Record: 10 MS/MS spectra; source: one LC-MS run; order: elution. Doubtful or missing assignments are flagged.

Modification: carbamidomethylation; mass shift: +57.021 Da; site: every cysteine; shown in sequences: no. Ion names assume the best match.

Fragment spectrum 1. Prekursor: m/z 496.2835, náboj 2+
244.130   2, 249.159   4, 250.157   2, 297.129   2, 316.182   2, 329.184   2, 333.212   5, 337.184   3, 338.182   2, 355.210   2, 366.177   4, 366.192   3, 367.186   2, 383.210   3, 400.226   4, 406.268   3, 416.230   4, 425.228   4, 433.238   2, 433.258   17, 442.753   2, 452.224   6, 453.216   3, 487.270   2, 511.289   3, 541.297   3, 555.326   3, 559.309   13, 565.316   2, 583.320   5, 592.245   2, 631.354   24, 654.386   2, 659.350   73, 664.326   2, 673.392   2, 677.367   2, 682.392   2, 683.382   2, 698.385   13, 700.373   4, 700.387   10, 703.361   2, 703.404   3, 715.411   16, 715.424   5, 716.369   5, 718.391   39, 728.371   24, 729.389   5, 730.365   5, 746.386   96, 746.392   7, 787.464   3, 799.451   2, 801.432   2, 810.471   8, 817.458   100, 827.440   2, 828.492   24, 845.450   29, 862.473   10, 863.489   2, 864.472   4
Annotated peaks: 333.212 [y3]; 559.309 [y5]; 715.411 [y6]; 828.492 [y7]; 433.258 [b3]; 659.350 [b5]; 746.386 [b6]; 845.450 [b7]; 316.182 [y3-NH3]; 541.297 [y5-H2O]; 698.385 [y6-NH3]; 416.230 [b3-NH3]; 728.371 [b6-H2O]; 827.440 [b7-H2O]; 249.159 [a2]; 631.354 [a5]; 718.391 [a6]; 817.458 [a7]; 487.270 [precursor-H2O(2+)]
Assignment: YLRPESVK - 95%
Modified residues: none | Monoisotopic mass: 990.5498 Da | Intensity explained: 76% | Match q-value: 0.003

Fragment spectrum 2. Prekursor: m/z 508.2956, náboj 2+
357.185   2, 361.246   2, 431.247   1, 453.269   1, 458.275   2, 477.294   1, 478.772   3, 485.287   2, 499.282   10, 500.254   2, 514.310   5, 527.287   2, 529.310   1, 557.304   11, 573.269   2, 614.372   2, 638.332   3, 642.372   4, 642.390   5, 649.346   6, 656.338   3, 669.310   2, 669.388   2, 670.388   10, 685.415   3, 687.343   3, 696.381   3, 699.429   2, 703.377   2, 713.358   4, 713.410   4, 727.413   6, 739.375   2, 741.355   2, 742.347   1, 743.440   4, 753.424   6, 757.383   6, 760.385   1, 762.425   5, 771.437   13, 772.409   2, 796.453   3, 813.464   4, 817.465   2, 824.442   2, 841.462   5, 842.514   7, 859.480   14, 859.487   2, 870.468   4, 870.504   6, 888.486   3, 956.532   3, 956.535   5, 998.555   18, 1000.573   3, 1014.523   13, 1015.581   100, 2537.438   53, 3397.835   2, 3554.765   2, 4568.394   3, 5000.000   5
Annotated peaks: 649.346 [y5]; 762.425 [y6]; 859.480 [y7]; 514.310 [b4]; 642.372 [b5]; 713.410 [b6]; 841.462 [b7]; 357.185 [y3-NH3]; 696.381 [b6-NH3]; 824.442 [b7-NH3]; 685.415 [a6]; 499.282 [precursor-H2O(2+)]; 1015.581 [precursor]
Assignment: RPLFQAQR - 90%
Modified residues: none | Monoisotopic mass: 1014.5723 Da | Intensity explained: 40% | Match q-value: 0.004

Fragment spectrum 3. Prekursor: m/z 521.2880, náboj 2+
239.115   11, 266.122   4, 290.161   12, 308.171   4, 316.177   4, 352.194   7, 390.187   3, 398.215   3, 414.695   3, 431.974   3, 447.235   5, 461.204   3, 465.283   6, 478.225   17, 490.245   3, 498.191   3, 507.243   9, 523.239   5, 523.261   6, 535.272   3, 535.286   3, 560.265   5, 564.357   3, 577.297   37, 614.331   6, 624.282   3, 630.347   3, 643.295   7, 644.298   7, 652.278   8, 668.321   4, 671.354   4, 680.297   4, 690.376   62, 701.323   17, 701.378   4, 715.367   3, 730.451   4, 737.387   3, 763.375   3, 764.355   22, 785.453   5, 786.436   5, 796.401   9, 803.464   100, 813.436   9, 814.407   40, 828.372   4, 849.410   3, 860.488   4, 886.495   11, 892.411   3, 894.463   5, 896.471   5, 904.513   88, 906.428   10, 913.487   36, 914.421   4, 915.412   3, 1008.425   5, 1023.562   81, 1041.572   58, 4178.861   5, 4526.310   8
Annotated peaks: 478.225 [y4]; 577.297 [y5]; 690.376 [y6]; 803.464 [y7]; 904.513 [y8]; 239.115 [b2]; 352.194 [b3]; 465.283 [b4]; 564.357 [b5]; 461.204 [y4-NH3]; 560.265 [y5-NH3]; 785.453 [y7-H2O]; 786.436 [y7-NH3]; 886.495 [y8-H2O]; 1041.572 [precursor]
Assignment: HTIIVTSDR - 95%
Modified residues: none | Monoisotopic mass: 1040.5615 Da | Intensity explained: 50% | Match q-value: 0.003

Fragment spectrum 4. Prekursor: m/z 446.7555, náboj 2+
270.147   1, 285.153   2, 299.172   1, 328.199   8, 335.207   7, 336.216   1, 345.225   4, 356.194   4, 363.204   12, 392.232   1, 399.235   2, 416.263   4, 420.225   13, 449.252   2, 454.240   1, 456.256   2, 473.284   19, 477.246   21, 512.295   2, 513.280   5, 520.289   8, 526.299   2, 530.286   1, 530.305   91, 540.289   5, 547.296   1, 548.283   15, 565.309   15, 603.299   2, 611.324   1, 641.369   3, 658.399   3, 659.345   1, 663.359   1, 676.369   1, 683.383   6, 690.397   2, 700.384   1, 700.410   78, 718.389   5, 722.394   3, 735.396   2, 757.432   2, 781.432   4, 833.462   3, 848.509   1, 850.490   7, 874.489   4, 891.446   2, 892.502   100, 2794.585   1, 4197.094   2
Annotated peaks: 345.225 [y3]; 473.284 [y4]; 530.305 [y5]; 363.204 [b3]; 420.225 [b4]; 548.283 [b5]; 718.389 [b7]; 328.199 [y3-NH3]; 456.256 [y4-NH3]; 513.280 [y5-NH3]; 700.384 [b7-H2O]; 335.207 [a3]; 392.232 [a4]; 520.289 [a5]; 690.397 [a7]; 892.502 [precursor]; 299.172 [internal GQL]; 356.194 [internal GQLG]; 477.246 [internal KYGQ]
Assignment: AKYGQLGR - 75% / anything else - 25%

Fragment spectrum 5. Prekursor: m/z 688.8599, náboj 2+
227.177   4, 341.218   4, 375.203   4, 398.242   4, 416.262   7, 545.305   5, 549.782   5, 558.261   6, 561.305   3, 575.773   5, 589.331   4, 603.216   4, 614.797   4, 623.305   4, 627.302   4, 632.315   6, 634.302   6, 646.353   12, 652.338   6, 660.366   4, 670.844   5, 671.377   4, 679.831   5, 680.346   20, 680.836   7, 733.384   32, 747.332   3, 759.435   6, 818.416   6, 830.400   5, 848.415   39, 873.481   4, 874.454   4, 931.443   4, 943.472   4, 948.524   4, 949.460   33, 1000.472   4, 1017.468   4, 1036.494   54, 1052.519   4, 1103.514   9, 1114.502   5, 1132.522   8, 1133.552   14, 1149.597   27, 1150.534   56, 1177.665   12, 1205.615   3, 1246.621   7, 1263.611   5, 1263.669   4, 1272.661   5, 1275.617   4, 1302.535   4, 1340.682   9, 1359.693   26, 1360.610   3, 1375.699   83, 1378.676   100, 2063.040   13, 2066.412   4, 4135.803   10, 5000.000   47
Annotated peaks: 416.262 [y3]; 545.305 [y4]; 646.353 [y5]; 733.384 [y6]; 848.415 [y7]; 1150.534 [y10]; 575.773 [y10(2+)]; 1263.611 [y11]; 632.315 [y11(2+)]; 227.177 [b2]; 830.400 [y7-H2O]; 1132.522 [y10-H2O]; 623.305 [y11-H2O(2+)]; 627.302 [b6-NH3]; 680.346 [precursor-NH3(2+)]
Assignment: ILTSNDSTEIQR - 98%
Modified residues: none | Monoisotopic mass: 1375.6943 Da | Intensity explained: 26% | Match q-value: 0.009

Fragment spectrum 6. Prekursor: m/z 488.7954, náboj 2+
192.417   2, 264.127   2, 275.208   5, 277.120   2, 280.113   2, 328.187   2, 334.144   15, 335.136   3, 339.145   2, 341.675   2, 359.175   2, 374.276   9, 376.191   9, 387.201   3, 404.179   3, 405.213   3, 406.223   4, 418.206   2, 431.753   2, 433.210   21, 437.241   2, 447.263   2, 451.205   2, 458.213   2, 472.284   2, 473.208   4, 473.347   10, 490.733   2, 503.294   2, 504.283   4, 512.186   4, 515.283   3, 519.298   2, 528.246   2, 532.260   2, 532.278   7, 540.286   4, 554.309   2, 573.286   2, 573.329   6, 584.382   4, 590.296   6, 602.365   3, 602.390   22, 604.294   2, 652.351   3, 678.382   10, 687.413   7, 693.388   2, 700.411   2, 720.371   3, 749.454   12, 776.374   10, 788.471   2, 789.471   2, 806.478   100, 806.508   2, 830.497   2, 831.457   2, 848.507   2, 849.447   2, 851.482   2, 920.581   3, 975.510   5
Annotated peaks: 275.208 [y2]; 374.276 [y3]; 473.347 [y4]; 602.390 [y5]; 749.454 [y6]; 806.478 [y7]; 584.382 [y5-H2O]; 788.471 [y7-H2O]; 277.120 [internal FE]; 328.187 [internal EVV]; 433.210 [internal GFEV]
Assignment: GIGFEVVKK - 95%
Modified residues: none | Monoisotopic mass: 975.5753 Da | Intensity explained: 52%

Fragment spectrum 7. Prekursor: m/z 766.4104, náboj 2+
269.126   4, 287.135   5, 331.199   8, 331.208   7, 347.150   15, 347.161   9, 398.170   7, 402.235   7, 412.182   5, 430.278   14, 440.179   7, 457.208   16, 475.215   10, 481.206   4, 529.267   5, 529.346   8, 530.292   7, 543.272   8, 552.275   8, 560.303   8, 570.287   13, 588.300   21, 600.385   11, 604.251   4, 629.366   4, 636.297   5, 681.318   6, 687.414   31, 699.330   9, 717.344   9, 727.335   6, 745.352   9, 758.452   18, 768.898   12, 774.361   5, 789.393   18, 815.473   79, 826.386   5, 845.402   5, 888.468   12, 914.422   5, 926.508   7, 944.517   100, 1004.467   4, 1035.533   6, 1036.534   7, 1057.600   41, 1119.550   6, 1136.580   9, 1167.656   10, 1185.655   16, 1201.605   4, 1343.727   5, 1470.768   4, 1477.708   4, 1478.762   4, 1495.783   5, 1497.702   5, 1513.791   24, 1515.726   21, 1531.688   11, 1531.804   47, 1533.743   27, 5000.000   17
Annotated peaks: 815.473 [y6]; 944.517 [y7]; 1057.600 [y8]; 629.366 [y10(2+)]; 475.215 [b4]; 588.300 [b5]; 717.344 [b6]; 1201.605 [b10]; 926.508 [y7-H2O]; 457.208 [b4-H2O]; 570.287 [b5-H2O]; 699.330 [b6-H2O]; 1531.804 [precursor]
Assignment: (-17.03)-QYISIEEEIIRR - 85% / anything else - 15%
Modified residues: cyclisation to pyroglutamate on the N-terminus | Monoisotopic mass: 1530.8042 Da | Intensity explained: 44% | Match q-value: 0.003
Further peaks fit a co-eluting peptide: GPNETFVCVQAPSK/2 at m/z 767.38, with 269.126 [b3]; 331.199 [y3]; 398.170 [b4]; 402.235 [y4]; 530.292 [y5]; 745.352 [b7]; 789.393 [y7]; 1035.533 [y9]; 1136.580 [y10]

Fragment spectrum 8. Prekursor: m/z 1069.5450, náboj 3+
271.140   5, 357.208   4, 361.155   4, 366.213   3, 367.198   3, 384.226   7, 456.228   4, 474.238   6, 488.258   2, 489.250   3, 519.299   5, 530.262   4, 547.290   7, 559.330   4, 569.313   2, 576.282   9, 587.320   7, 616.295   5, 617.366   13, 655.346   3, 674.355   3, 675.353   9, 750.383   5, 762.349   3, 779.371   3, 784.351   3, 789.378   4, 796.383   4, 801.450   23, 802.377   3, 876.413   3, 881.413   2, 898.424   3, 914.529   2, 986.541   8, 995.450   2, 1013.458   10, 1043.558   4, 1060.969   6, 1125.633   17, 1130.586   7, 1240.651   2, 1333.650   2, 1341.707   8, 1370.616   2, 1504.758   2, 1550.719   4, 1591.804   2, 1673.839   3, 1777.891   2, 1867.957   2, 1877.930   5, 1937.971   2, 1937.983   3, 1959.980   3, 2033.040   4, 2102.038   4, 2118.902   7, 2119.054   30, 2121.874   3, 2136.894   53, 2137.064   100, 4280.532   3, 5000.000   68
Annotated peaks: 2119.054 [y21]; 474.238 [b5]; 587.320 [b6]; 1591.804 [b16]; 2102.038 [y21-NH3]; 456.228 [b5-H2O]; 569.313 [b6-H2O]; 559.330 [a6]
Assignment: GLAMTLFVASPFMGPALGPIVGGFTGDAIGWR - 40% / LMDLINETIGKQFDTQALVEDTNNISRK - 15% / anything else - 45%
Different peptides fit this precursor.

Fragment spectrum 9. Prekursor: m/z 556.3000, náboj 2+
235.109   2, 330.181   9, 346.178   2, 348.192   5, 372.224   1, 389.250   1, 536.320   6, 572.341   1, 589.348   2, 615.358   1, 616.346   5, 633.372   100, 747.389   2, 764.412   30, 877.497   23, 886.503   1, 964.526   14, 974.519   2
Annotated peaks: 389.250 [y3]; 536.320 [y4]; 633.372 [y5]; 764.412 [y6]; 877.497 [y7]; 964.526 [y8]; 235.109 [b2]; 348.192 [b3]; 372.224 [y3-NH3]; 615.358 [y5-H2O]; 616.346 [y5-NH3]; 747.389 [y6-NH3]; 330.181 [b3-H2O]; 346.178 [internal PFT]
Assignment: FSLMPFTLR - 99%
Modified residues: none | Monoisotopic mass: 1110.5896 Da | Intensity explained: 97% | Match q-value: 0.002

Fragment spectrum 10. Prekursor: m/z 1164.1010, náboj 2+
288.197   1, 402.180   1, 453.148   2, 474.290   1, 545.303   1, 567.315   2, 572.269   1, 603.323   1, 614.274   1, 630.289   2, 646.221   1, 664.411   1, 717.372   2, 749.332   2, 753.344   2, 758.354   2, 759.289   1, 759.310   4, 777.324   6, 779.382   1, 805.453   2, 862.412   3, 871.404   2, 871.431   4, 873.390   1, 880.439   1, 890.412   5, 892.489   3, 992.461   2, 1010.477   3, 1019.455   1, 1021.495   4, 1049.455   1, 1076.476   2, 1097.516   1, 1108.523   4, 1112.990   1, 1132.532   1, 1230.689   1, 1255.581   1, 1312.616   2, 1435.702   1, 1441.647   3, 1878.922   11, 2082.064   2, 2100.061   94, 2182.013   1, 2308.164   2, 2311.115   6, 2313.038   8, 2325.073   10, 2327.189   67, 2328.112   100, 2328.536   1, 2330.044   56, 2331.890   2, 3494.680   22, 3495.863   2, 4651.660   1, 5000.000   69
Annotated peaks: 545.303 [y4]; 805.453 [y6]; 892.489 [y7]; 1230.689 [y10]; 753.344 [b7]; 1010.477 [b10]; 1097.516 [b11]; 1435.702 [b14]; 992.461 [b10-H2O]; 2327.189 [precursor]
Assignment: VNPPTEDGSLSPIQSFLQLER - 90%
Modified residues: none | Monoisotopic mass: 2326.1805 Da | Intensity explained: 15% | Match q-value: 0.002

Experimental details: Sample origin: Adineta vaga. Sample details: material: whole animal soluble protein extract. Enzyme: trypsin. Spectra from timsTOF Pro.